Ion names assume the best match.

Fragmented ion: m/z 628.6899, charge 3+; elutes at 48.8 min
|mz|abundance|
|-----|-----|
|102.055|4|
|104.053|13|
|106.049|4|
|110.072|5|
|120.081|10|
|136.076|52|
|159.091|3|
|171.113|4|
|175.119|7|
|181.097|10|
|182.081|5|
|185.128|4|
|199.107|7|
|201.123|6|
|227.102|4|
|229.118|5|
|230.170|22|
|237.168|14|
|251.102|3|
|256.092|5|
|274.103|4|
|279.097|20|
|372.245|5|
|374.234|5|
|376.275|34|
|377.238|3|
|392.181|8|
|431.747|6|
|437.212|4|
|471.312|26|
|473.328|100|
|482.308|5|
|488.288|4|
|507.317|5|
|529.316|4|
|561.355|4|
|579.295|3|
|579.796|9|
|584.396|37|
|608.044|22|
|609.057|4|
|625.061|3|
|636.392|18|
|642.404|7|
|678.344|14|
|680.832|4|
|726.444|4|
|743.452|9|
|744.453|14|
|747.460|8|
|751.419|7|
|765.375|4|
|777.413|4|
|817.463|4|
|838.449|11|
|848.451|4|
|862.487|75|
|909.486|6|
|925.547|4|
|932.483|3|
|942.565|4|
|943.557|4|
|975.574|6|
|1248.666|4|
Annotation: 376.275: y1 +K[+229.1629] | 473.328: y2 +P | 237.168: y2++ | 636.392: y3 +Y | 751.419: y4 +D | 838.449: y5 +S | 909.486: y6 +A | 372.245: b2 +[+229.1629]-AA | 471.312: b3 +V | 584.396: b4 +L | 747.460: b5 +Y | 862.487: b6 +D | 975.574: b7 +I | 1248.666: b10 +ASD | 171.113: int AV | 185.128: int IA | 201.123: int DI-CO | 229.118: int DI | 251.102: int YD-CO | 256.092: int ASD-H2O | 274.103: int ASD | 279.097: int YD | 392.181: int LYD | 136.076: immonium Y | 230.170: cleaved tag
Hits:
1. [+229.1629]-AAVLYDIASDYPK[+229.1629] [99%]
Elemental formula: C82[13C]8H140N16[15N]2O25
Precursor mass error: +1.7 ppm
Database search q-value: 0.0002
Protein's organism: Oceanidesulfovibrio marinus
Order taken from the database: A1-A2

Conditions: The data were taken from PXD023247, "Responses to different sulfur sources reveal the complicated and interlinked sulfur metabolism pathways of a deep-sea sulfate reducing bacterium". Taxon: Oceanidesulfovibrio marinus. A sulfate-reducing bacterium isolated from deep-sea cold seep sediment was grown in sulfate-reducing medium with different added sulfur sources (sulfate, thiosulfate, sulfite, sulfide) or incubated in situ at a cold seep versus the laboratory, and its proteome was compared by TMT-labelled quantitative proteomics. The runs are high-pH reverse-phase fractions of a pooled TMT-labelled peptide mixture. Recorded for this sample: run type: fraction series; strain: CS1; material: cells. The protein sample was treated with trypsin for digestion. Recorded with HCD fragmentation (instrument: Q Exactive Plus).